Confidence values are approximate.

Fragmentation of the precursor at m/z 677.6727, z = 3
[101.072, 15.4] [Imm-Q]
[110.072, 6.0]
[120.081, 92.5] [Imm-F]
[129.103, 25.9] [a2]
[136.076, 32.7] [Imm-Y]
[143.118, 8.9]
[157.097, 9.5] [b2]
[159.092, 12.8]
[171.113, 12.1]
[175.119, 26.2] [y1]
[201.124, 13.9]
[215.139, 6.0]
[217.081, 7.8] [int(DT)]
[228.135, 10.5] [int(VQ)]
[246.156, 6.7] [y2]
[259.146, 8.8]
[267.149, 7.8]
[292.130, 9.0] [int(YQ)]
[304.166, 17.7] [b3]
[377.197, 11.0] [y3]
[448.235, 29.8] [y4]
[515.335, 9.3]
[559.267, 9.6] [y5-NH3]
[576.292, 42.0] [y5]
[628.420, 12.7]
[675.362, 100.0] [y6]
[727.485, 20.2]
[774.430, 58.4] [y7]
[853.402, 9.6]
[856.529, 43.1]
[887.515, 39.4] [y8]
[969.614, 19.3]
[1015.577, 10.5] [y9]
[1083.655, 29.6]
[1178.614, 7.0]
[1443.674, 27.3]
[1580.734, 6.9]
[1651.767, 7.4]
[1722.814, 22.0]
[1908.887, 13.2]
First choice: GVFFGDTEYQLVVQAMAR
Chance of being right: 0.99
Mods: none | Monoisotopic mass: 2029.9931 Da | Share of listed intensity explained: 65% | Cleavages seen: 11 of 17 | Stretches of unproven order: G1-V2, F4-Y9

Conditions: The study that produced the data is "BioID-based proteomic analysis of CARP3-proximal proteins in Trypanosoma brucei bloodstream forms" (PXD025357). The sample under study is from Trypanosoma brucei. Recorded for this sample: material: cells; time: bloodstream form. Peptides were produced with trypsin as the protease. Acquisition was done on Q Exactive. Fragments with a clear isotope pattern were recalculated as singly charged ions.